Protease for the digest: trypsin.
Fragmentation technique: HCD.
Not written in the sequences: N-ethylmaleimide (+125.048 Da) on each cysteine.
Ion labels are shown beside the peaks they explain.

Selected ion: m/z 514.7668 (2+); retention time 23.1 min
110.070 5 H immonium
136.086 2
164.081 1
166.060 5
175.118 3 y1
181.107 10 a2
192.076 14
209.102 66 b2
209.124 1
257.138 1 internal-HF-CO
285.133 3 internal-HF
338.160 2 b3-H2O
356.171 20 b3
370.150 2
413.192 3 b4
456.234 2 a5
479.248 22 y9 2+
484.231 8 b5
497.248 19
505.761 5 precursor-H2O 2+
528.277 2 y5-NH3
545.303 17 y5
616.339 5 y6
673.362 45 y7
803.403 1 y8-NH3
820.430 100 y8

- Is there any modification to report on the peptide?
  No, there is none to report.

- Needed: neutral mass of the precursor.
  A neutral mass of 1027.519 Da follows from (m/z − 1.00728) × 2.

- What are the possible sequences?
  AHFGAPSSVR (0.99)

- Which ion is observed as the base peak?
  Assignment for m/z 820.430: y8, i.e. the last 8 residues (FGAPSSVR), charge 1+.